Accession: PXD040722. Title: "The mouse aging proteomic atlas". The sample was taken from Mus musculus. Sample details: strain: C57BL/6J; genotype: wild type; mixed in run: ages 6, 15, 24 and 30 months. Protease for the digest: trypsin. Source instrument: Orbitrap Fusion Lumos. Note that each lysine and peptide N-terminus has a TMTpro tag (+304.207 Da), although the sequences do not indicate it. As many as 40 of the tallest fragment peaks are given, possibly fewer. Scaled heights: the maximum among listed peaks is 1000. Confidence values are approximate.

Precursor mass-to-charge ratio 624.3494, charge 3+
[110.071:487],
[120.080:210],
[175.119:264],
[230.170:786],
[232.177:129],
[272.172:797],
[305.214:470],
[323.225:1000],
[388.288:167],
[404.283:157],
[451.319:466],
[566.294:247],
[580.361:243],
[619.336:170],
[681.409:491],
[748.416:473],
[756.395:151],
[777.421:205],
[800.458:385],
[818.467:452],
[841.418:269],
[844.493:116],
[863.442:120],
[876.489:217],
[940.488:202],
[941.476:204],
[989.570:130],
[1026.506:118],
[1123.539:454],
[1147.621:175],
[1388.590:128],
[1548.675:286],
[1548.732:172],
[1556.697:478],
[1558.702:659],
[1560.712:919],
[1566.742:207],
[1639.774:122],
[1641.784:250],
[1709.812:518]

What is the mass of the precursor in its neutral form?
1870.026 Da, obtained as 3 × (m/z − 1.00728).

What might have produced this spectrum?
NM(ox)FQVIHTEK (very high)

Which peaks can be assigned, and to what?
{"110.071": "imm(H)", "120.080": "imm(F)", "305.214": "cleaved tag", "451.319": "y1", "566.294": "b2", "580.361": "y2", "681.409": "y3", "777.421": "b4-CH4SO", "800.458": "y4-H2O", "818.467": "y4", "841.418": "b4", "876.489": "b5-CH4SO", "940.488": "b5", "989.570": "b6-CH4SO"}

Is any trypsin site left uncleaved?
Zero.